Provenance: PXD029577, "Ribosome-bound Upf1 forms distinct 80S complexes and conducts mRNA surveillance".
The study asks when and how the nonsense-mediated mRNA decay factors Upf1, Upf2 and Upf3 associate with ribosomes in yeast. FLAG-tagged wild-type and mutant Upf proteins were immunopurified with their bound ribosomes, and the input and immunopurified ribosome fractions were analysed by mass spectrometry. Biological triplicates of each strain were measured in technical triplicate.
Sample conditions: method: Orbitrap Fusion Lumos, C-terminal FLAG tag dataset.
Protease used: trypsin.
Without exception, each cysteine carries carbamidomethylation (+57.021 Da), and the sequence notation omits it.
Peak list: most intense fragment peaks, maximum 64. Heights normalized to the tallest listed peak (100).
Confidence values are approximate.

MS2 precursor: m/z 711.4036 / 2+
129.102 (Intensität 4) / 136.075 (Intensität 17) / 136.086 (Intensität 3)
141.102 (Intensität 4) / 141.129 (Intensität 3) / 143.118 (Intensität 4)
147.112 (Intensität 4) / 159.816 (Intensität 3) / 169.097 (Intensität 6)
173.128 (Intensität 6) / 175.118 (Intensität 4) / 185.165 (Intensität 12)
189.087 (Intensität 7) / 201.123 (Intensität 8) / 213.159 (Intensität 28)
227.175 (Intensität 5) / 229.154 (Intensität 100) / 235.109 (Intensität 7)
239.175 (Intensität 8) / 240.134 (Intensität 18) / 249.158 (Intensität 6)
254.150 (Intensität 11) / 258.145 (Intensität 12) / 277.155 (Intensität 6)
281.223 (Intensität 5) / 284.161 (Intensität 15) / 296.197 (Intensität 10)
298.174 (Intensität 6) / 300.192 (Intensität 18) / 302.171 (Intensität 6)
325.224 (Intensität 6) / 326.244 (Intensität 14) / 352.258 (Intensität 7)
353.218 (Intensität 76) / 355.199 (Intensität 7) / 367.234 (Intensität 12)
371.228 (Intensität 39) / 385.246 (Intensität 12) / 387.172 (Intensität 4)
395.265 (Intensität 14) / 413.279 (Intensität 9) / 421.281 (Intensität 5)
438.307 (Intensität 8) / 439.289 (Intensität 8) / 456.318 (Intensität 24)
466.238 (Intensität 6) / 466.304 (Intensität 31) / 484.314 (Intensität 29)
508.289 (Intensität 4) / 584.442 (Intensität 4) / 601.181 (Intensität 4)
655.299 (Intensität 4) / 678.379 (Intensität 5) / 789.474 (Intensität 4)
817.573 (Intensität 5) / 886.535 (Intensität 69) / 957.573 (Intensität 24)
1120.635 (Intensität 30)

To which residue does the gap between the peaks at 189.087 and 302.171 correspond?
gap=113.084; residue=leucine or isoleucine (L/I); residue mass=113.084

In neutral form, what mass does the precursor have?
A neutral mass of 1420.793 Da follows from (m/z − 1.00728) × 2.

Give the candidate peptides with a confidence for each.
1. TSIYAPSLITLSR (confidence 99%)

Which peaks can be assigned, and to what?
immonium Y at 136.075, y1+ at 175.118, b2+ at 189.087, b3-H2O+ at 284.161, internal PSL at 298.174, b3+ at 302.171, y8+ at 886.535, y9+ at 957.573, y10+ at 1120.635

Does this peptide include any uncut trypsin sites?
Count: 0.

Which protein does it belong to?
KH domain-containing protein YLL032C (YLL032C, Q07834), residues 217 to 229.

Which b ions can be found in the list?
b2 and b3.